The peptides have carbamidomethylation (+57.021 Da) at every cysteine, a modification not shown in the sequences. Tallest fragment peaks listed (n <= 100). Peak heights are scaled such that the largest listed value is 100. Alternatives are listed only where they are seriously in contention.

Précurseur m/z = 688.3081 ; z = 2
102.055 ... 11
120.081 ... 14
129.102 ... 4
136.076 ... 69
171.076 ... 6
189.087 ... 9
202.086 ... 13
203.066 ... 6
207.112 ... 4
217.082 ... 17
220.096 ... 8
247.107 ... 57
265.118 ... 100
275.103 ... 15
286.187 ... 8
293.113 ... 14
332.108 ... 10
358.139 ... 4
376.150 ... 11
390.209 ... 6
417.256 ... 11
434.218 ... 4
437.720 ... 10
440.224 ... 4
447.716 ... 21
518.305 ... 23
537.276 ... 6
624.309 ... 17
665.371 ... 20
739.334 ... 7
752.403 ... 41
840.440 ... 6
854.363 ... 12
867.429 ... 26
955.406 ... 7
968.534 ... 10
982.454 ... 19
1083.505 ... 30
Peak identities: y3 +NRK (417.256), y4 +T (518.305), y5 +F (665.371), y6 +S (752.403), y7 +D (867.429), y7++ (434.218), y8 +D (982.454), y9 +T (1083.505), b2 +EY (293.113), y1-H2O (129.102), y2-NH3 (286.187), b2-H2O (275.103), b3-H2O (376.150), a1 (102.055), a2 (265.118), int TD-CO (189.087), int DS (203.066), int TD (217.082), int TDD (332.108), Imm-F (120.081), Imm-Y (136.076)
Possible peptides:
1. EYTDDSFTNRK | confident, 99%
Modified residues: none | Elemental formula: C58H86N16O23 | Calculated monoisotopic mass: 1374.6052 Da | Mass error: -2.6 ppm | Matched intensity: 70% | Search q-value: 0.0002 | Taxon: Rattus norvegicus | Measured neutral mass: 1374.602 Da | Order not shown by the fragments: E1-Y2, N9-K11

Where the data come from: Sample from Rattus norvegicus. Experimental condition: method: nanoLC-MS/MS, data-dependent acquisition, label-free. Proteins were digested with trypsin.